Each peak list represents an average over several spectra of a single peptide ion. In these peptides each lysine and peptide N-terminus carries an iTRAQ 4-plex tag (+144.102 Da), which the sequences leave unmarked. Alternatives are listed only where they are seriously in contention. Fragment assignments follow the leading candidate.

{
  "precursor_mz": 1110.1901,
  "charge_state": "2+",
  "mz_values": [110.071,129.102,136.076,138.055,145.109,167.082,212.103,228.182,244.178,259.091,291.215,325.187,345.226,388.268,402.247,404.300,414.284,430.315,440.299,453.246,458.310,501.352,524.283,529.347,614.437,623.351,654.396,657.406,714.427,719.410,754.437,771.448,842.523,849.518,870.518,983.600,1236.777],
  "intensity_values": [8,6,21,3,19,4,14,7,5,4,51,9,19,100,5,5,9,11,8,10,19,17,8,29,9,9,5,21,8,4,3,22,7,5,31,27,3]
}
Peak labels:
y1 +K 291.215
y2 +P 388.268
y3 +L 501.352
y4 +L 614.437
y10 1236.777
b1 +V 244.178
b2 +T 345.226
b3 +I 458.310
b4 +A 529.347
b5 +Q 657.406
b6 +G 714.427
b7 +G 771.448
b8 +V 870.518
b9 +L 983.600
b3-H2O 440.299
a3 430.315
a8 842.523
int. PN 212.103
int. LPN 325.187
int. PNIQ 453.246
int. PNIQA 524.283
int. PNIQAV 623.351
whole tag 145.109
Suggested sequence: VTIAQGGVLPNIQAVLLPK (prob. 99%)
PTMs: only the fixed ones | Molecular formula: C97[13C]6H179N25[15N]2O26 | Share of listed intensity explained: 84% | Residues whose order the peaks leave open: P10-V15

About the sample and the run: Sample source (organism): Plasmodium falciparum. Fragmentation type: HCD.